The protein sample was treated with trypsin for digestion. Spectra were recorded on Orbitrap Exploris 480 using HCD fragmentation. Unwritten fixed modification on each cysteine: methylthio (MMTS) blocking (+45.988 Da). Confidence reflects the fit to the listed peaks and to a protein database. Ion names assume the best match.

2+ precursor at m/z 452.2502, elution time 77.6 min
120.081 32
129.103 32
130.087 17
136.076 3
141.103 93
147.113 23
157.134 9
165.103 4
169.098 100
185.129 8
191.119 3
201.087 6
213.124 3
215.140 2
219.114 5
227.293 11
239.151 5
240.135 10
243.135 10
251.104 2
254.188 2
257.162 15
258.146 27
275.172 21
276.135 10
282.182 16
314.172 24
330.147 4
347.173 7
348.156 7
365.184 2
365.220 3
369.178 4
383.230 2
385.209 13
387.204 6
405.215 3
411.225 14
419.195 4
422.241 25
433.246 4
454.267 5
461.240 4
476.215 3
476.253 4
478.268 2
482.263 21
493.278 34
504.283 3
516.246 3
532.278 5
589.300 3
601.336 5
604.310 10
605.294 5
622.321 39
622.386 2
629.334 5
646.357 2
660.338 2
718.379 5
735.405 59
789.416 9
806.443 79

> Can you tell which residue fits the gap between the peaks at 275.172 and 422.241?
With a residue mass of 147.068, phenylalanine (F) matches the gap of 147.069.

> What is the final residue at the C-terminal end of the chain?
Lysine, written K.

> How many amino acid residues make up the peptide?
Residue count: 8.

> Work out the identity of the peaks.
120.081 (immonium F) | 129.103 (y1-H2O) | 130.087 (y1-NH3) | 141.103 (a2) | 147.113 (y1) | 157.134 (internal AI-CO) | 169.098 (b2) | 185.129 (internal AI) | 191.119 (internal AF-CO) | 201.087 (internal EA) | 215.140 (internal IE-CO) | 219.114 (internal AF) | 243.135 (internal IE) | 254.188 (a3) | 257.162 (y2-H2O) | 258.146 (y2-NH3) | 275.172 (y2) | 276.135 (internal FQ) | 282.182 (b3) | 314.172 (internal AIE) | 330.147 (internal EAF-H2O) | 347.173 (internal AFQ) | 348.156 (internal EAF) | 383.230 (a4) | 385.209 (internal AIEA) | 405.215 (y3-NH3) | 411.225 (b4) | 422.241 (y3) | 454.267 (a5) | 461.240 (internal IEAF) | 476.215 (internal EAFQ) | 476.253 (y4-NH3) | 482.263 (b5) | 493.278 (y4) | 601.336 (a6) | 604.310 (y5-H2O) | 605.294 (y5-NH3) | 622.321 (y5) | 629.334 (b6) | 718.379 (y6-NH3) | 735.405 (y6) | 789.416 (y7-NH3) | 806.443 (y7)

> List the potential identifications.
PAIEAFQK [99%]

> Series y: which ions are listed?
y1, y2, y3, y4, y5, y6 and y7.